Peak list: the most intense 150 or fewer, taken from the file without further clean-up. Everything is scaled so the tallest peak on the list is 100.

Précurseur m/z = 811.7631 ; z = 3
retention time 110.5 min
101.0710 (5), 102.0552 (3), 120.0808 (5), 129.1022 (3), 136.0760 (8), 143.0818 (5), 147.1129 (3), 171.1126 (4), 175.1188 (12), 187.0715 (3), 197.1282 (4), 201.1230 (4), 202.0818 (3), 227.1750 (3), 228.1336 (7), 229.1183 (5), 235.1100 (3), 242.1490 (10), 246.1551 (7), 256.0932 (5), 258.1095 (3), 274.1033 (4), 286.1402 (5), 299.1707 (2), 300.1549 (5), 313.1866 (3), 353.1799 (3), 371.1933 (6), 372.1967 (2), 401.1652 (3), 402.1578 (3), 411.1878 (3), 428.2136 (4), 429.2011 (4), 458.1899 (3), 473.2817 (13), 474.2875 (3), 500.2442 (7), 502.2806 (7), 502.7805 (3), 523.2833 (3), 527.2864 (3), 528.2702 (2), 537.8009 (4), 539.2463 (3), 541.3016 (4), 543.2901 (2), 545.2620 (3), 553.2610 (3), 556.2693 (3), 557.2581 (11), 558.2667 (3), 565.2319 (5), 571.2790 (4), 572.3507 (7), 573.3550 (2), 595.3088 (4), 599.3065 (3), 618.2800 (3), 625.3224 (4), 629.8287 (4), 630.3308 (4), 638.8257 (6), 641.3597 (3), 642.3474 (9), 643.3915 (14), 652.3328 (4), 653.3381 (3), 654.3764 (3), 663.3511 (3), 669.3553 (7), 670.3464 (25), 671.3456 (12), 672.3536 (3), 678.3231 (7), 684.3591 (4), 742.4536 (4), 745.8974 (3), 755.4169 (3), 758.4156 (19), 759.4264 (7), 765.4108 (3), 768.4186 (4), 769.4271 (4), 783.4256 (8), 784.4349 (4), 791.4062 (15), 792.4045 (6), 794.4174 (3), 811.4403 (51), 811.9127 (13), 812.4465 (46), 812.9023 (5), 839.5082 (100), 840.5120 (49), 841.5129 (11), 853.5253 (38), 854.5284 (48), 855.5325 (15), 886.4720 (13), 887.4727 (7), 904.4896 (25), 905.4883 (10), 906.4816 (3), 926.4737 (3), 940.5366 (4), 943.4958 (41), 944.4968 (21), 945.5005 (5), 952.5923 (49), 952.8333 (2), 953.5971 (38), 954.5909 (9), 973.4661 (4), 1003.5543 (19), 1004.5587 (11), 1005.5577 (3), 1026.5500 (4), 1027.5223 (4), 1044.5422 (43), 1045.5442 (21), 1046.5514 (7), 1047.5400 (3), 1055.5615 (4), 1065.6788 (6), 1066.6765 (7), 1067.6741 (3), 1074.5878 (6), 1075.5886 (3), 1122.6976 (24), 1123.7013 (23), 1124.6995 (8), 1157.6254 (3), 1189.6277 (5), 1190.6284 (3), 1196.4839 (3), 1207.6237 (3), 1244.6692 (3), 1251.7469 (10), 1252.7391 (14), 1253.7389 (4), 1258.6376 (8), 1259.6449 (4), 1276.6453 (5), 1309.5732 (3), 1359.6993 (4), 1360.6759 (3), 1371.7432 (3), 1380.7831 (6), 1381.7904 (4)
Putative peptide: SNPHEILLVADSLTGQDAVNLAR (prob. 99%)
PTMs: none
Error: +0.6 ppm
Cleavages seen: 18 of 22
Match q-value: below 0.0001
Order not shown by the fragments: S1-N2, P3-E5, N20-L21
What each peak is:
1044.54,y10
943.50,y9
904.49,b8
1045.54,y10 isotope
944.50,y9 isotope
1003.55,b9
758.42,y7
791.41,b7
643.39,y6
473.28,y4
886.47,y8
175.12,y1
1004.56,b9 isotope
905.49,b8 isotope
1258.64,b12-H2O
246.16,y2
1046.55,y10 2nd isotope
678.32,b6
502.28,b9++
887.47,y8 isotope
572.35,y5
792.40,b7 isotope
371.19,y7-NH3++
1074.59,b10
638.83,b12++
101.07,immonium Q
256.09,ADS-H2O internal
1189.63,b11
945.50,y9 2nd isotope
1276.65,b12
565.23,b5
286.14,VAD internal
1027.52,y10-NH3
595.31,b11++
629.83,b12-H2O++
537.80,b10++
630.33,b12-H2O++ isotope
1259.64,b12-H2O isotope
274.10,ADS internal
1359.70,y13
1157.63,y11
202.08,b2
1075.59,b10 isotope
926.47,y9-NH3
1244.67,y12
502.78,b9++ isotope
765.41,y15++
1371.74,b13-H2O
102.06,immonium E
474.29,y4 isotope
1190.63,b11 isotope
745.90,b14++
1005.56,b9 2nd isotope
299.17,NLA internal
573.36,y5 isotope

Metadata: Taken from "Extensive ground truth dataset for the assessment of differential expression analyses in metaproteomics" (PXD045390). Digestion was done with trypsin. Peptides were fragmented with HCD and the spectra were recorded on Orbitrap Exploris 480.